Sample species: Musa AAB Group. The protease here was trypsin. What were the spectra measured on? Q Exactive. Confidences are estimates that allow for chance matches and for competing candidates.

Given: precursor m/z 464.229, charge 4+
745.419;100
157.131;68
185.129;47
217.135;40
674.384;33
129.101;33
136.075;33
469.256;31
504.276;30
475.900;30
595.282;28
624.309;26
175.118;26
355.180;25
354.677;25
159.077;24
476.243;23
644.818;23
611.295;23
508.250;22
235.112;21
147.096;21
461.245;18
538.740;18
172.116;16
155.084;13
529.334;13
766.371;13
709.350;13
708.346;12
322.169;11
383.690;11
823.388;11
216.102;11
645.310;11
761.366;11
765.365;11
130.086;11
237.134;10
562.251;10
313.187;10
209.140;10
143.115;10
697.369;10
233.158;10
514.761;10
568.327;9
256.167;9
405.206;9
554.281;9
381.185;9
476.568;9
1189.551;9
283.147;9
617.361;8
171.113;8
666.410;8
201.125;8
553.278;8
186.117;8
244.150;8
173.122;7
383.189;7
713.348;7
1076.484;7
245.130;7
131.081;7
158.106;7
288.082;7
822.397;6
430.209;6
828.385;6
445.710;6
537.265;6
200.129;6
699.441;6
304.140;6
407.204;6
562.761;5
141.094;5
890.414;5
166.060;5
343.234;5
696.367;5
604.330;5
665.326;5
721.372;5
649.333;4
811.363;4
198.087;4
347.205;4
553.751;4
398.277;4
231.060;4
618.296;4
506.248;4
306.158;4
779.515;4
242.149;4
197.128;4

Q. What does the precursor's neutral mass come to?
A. 1852.887 Da, which is the difference m/z − 1.00728 multiplied by 4.

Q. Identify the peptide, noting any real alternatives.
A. MLSPHVLGEEHYNTAR, 99%

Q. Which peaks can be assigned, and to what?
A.
* 136.075 = imm Y
* 175.118 = y1+
* 217.135 = a2+
* 245.130 = b2+
* 304.140 = y5-NH3++
* 347.205 = y3+
* 381.185 = y6++
* 430.209 = y11+++
* 445.710 = y7++
* 461.245 = y4+
* 475.900 = y12+++
* 508.250 = y13+++
* 537.265 = y14+++
* 538.740 = y9++
* 595.282 = y10++
* 624.309 = y5+
* 644.818 = y11++
* 713.348 = y12++
* 761.366 = y6+
* 890.414 = y7+
* 1076.484 = y9+
* 1189.551 = y10+

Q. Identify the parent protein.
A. ATP synthase subunit beta (GSMUA_188340.1, A0A8D7AL59, Musa acuminata), residues 445 to 460 (other genes whose proteins hold it: 8).

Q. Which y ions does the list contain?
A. y1, y3, y4, y5, y6, y7, y9, y10, y11, y12, y13 and y14.